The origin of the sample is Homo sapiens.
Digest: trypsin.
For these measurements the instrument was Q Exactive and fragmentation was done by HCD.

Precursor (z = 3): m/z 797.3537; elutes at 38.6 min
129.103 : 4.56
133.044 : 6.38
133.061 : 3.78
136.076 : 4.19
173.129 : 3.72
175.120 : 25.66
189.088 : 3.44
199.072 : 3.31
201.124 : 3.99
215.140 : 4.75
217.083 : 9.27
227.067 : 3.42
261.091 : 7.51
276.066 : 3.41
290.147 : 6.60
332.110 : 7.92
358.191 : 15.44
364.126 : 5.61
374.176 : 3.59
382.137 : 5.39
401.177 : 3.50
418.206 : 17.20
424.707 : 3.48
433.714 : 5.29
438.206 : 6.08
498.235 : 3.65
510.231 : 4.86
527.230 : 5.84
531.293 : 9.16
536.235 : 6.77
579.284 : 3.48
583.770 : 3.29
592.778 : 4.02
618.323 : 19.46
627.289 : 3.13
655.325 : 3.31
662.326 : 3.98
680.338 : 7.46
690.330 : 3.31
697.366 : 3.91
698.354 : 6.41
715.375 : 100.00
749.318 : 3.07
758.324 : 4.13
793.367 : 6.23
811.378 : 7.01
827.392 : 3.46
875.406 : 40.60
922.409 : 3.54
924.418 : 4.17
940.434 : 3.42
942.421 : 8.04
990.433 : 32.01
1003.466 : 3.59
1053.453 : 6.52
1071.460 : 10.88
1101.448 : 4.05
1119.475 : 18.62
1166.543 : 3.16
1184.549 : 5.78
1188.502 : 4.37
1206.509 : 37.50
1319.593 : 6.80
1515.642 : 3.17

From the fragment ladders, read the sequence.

The precursor is at m/z 797.3537, its charge is 3+, and its neutral mass is 2389.039 Da.

Here is the y series, read from the C-terminus and starting from water plus a proton (19.018):
y1 175.120: +156.102 = R
y2 290.147: +115.027 = D
y3 418.206: +128.059 = Q
y4 531.293: +113.087 = L/I
y5 618.323: +87.030 = S
y6 715.375: +97.052 = P
y7 875.406: +160.031 = C(+57.02)
y8 990.433: +115.027 = D
y9 1119.475: +129.042 = E
y10 1206.509: +87.034 = S
y11 1319.593: +113.084 = L/I
MH+ exceeds the last y ion by 1070.45, corresponding to an unresolved gap

Beginning at a proton (1.007), read the b ions from the N-terminus:
b 382.137: +381.130 = an unresolved gap
b 510.231: +128.094 = K
b 680.338: +170.107 = a gap that could be A + V, or G + L/I
b 811.378: +131.040 = M
b 942.421: +131.043 = M
b 1071.460: +129.039 = E
b 1184.549: +113.089 = L/I
b 1515.642: +331.093 = an unresolved gap

Together the steps give [381.130]K[170.107]MMELSEDC(cam)PSLQDR, with each open stretch written as its mass. Read L as L or I.

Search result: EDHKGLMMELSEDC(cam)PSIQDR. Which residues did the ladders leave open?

381.130 Da is EDH, whose residues add up to 381.128.
170.107 Da is GL, whose residues add up to 170.106.
Peptide mass: 2389.035 Da (calculated).

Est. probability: 99%
Assigned peaks:
133.044: Imm-C(cam)
173.129: internal-LS-CO
175.120: y1
201.124: internal-LS
217.083: a2
227.067: b2-H2O
261.091: internal-ME
276.066: internal-DC(cam)
290.147: y2
332.110: internal-SED
358.191: y6^2
364.126: b3-H2O
374.176: internal-MEL
382.137: b3
401.177: y3-NH3
418.206: y3
438.206: y7^2
510.231: b4
527.230: b9-H2O^2
531.293: y4
536.235: b9^2
583.770: b10-H2O^2
592.778: b10^2
618.323: y5
627.289: b11-H2O^2
662.326: b6-H2O
680.338: b6
697.366: y6-H2O
698.354: y6-NH3
715.375: y6
749.318: b13-H2O^2
758.324: b13^2
793.367: b7-H2O
811.378: b7
875.406: y7
924.418: b8-H2O
942.421: b8
990.433: y8
1053.453: b9-H2O
1071.460: b9
1119.475: y9
1166.543: b10-H2O
1184.549: b10
1188.502: y10-H2O
1206.509: y10
1319.593: y11
1515.642: b13